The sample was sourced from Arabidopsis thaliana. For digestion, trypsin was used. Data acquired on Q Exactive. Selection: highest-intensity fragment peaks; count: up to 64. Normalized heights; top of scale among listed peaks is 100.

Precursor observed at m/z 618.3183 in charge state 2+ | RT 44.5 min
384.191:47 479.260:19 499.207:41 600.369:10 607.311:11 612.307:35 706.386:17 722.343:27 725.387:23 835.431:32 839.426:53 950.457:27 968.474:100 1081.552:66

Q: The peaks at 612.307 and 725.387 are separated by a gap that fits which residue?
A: Difference 113.080, in line with leucine or isoleucine (L/I) (residue mass 113.084).

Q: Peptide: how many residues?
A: The peptide has 11 residues.

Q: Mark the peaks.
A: y3 at 384.191, y4 at 499.207, y5 at 612.307, y6 at 725.387, y7 at 839.426, y8 at 968.474, y9 at 1081.552, y8-H2O at 950.457, b6-NH3 at 607.311, b8-NH3 at 835.431, int. LLDH at 479.260

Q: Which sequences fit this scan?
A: GPLENLLDHLD (prob. 99%)

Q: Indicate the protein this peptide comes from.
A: Chlorophyll a-b binding protein 3, chloroplastic (LHCB3, Q9S7M0), residues 237 to 247.

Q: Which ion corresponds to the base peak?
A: The peak at m/z 968.474 is the ion y8, which here means the last 8 residues (ENLLDHLD), charge 1+.

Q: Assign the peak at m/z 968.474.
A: m/z 968.474 corresponds to y8, i.e. the last 8 residues (ENLLDHLD), charge 1+.

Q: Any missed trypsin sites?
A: None present.